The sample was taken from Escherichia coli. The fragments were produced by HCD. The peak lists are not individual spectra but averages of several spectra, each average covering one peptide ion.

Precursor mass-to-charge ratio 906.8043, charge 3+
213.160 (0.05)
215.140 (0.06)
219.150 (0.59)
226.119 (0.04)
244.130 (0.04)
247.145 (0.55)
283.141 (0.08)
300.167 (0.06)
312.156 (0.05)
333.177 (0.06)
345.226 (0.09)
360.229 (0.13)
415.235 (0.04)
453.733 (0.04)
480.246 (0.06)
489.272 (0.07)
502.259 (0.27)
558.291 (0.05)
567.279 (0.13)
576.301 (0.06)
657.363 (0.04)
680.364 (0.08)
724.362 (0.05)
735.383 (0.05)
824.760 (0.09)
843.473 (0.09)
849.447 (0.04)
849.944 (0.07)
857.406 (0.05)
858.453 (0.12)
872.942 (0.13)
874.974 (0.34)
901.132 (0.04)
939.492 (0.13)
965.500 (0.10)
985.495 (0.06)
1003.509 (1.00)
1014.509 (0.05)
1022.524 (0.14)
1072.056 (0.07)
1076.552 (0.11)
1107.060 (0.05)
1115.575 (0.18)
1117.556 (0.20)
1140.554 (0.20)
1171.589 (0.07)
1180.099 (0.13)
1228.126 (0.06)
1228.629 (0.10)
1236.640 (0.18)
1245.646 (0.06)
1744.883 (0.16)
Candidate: FVLESVNGKPVTSDKNPPEISFGEK (99%)
Molecular formula: C122H192N30O40
Calculated mass: 2717.3912 Da
Cleavages seen: 16 of 24
From protein: Heat shock protein HslJ (hslJ, P52644)
Annotated peaks: 213.160 internal-VL, 219.150 a(2), 244.130 internal-DK, 247.145 b(2), 300.167 internal-NGK, 333.177 y(3), 360.229 b(3), 453.733 y(8)²⁺, 480.246 y(4), 489.272 b(4), 502.259 y(9)²⁺, 558.291 b(5)-H2O, 567.279 y(5), 576.301 b(5), 657.363 b(6)-H2O, 680.364 y(6), 724.362 y(13)²⁺, 824.760 y(23)³⁺, 849.447 b(16)-H2O²⁺, 849.944 b(16)-NH3²⁺, 858.453 b(16)²⁺, 872.942 y(16)²⁺, 901.132 precursor-NH3³⁺, 965.500 y(18)²⁺, 985.495 y(9)-H2O, 1003.509 y(9), 1022.524 y(19)²⁺, 1072.056 y(20)²⁺, 1107.060 y(21)-NH3²⁺, 1115.575 y(21)²⁺, 1117.556 y(10), 1171.589 y(22)-NH3²⁺, 1180.099 y(22)²⁺, 1228.126 y(23)-NH3²⁺, 1228.629 y(11)-NH3, 1236.640 y(23)²⁺, 1245.646 y(11), 1744.883 y(16)